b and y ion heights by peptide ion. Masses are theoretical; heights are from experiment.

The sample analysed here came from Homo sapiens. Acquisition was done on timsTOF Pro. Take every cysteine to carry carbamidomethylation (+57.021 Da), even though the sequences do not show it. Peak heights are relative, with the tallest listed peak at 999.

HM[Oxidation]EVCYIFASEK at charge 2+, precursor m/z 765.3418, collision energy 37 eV
1) (414.14,999) = b3
2) (434.22,724) = y4
3) (1096.46,596) = b8
4) (1116.54,578) = y9
5) (581.29,467) = y5
6) (694.38,467) = y6
7) (363.19,449) = y3
8) (836.31,412) = b6
9) (513.21,257) = b4
10) (857.44,220) = y7
11) (1017.47,192) = y8
12) (949.39,147) = b7

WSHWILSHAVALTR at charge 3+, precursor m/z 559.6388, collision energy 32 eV
1) (630.39,999) = y6
2) (559.36,680) = y5
3) (460.29,667) = y4
4) (411.18,322) = b3
5) (967.57,243) = y9
6) (524.26,241) = b8^2+
7) (484.29,227) = y9^2+
8) (702.40,214) = y12^2+
9) (384.23,203) = y7^2+
10) (854.48,201) = y8
11) (710.34,167) = b5
12) (540.83,157) = y10^2+
13) (633.87,144) = y11^2+
14) (1080.65,140) = y10
15) (644.83,127) = b11^2+
16) (559.78,123) = b9^2+
17) (389.25,112) = y3
18) (427.75,112) = y8^2+
19) (823.42,108) = b6
20) (910.46,104) = b7
21) (767.45,93) = y7
22) (597.26,85) = b4
23) (609.31,64) = b10^2+
24) (745.91,61) = y13^2+
25) (276.17,49) = y2
26) (1266.73,42) = y11

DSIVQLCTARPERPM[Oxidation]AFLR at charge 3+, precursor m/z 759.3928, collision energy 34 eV
1) (750.40,999) = y6
2) (506.31,989) = y4
3) (763.89,715) = b13^2+
4) (816.39,676) = b7
5) (906.50,676) = y7
6) (316.15,646) = b3
7) (994.99,646) = b17^2+
8) (867.45,607) = y14^2+
9) (453.75,588) = y7^2+
10) (1051.53,578) = b18^2+
11) (415.22,539) = b4
12) (981.01,529) = y16^2+
13) (566.80,343) = y9^2+
14) (543.28,304) = b5
15) (1144.58,274) = b10
16) (931.48,147) = y15^2+
17) (621.32,137) = b11^2+

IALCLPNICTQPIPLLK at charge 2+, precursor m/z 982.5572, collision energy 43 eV
1) (470.33,999) = y4
2) (571.33,953) = b5
3) (458.24,949) = b4
4) (680.47,426) = y6
5) (895.51,354) = b8
6) (260.20,340) = y2
7) (1069.61,269) = y9
8) (373.28,258) = y3
9) (298.21,247) = b3
10) (808.53,240) = y7
11) (583.42,229) = y5
12) (668.38,204) = b6
13) (782.42,197) = b7
14) (1393.79,193) = y12
15) (909.58,118) = y8
16) (1055.54,104) = b9
17) (1381.70,104) = b12
18) (1494.78,104) = b13
19) (1296.73,79) = y11
20) (1156.59,75) = b10
21) (1182.69,39) = y10
22) (1506.87,39) = y13
23) (1284.64,36) = b11

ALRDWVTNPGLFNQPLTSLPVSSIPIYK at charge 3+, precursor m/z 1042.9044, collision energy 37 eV
1) (612.33,999) = b11^2+
2) (757.95,742) = y14^2+
3) (502.29,580) = y9^2+
4) (806.92,571) = b14^2+
5) (1037.58,571) = y19^2+
6) (1086.11,571) = y20^2+
7) (520.31,561) = y4
8) (911.98,485) = b16^2+
9) (962.51,485) = b17^2+
10) (956.49,466) = b8
11) (741.40,428) = b6
12) (1003.58,409) = y9
13) (1116.67,400) = y10
14) (1370.72,295) = b12
15) (1193.65,276) = y22^2+
16) (1053.55,228) = b9
17) (1223.65,114) = b11

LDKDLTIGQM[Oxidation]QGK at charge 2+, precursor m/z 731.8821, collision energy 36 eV
1) (472.24,999) = b4
2) (664.31,842) = y6
3) (585.32,508) = b5
4) (332.19,464) = y3
5) (686.37,362) = b6
6) (777.39,319) = y7
7) (991.52,319) = y9
8) (878.44,313) = y8
9) (357.21,292) = b3
10) (1259.63,286) = b11
11) (799.46,189) = b7
12) (607.29,162) = y5
13) (856.48,70) = b8
14) (1131.57,59) = b10
15) (1106.55,54) = y10

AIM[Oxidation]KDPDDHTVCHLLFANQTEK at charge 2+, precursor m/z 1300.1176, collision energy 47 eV
1) (575.29,999) = b5
2) (332.16,825) = b3
3) (837.41,782) = y7
4) (460.26,695) = b4
5) (1140.50,550) = b10
6) (902.39,174) = b8

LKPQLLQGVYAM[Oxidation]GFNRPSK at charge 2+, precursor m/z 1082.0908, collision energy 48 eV
1) (242.19,999) = b2
2) (952.47,571) = y8
3) (1470.72,552) = y13
4) (805.43,495) = y7
5) (331.20,466) = y3
6) (467.30,371) = b4
7) (977.61,238) = b9
8) (878.55,95) = b8
9) (1186.57,95) = y10
10) (1342.66,95) = y12